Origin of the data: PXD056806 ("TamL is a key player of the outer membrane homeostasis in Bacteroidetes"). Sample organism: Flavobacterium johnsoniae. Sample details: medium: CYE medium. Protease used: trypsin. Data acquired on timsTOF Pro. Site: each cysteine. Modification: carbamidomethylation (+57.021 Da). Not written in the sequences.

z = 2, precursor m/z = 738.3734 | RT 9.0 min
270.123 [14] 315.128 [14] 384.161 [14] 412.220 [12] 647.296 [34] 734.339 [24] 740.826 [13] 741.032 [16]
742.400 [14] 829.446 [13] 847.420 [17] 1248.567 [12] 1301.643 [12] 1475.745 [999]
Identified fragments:
y_5	647.296
y_6 +S	734.339
y_7 +I	847.420
y_11	1248.567
b_7	742.400
b_8 +S	829.446
b_12	1301.643
b_4-NH3	412.220
p	1475.745
Hits:
#1 KVSNAEISSEQQR: 0.90
Modifications: none
Elemental formula: C59H102N20O24
Monoisotopic mass: 1474.7376 Da
Bond coverage: 5 of 12
From protein: Lipoprotein (SAMN05444388_11554, A0A1M5UZ77)
Protein positions: 34-46
Taxon: Flavobacterium johnsoniae
Neutral mass: 1474.732 Da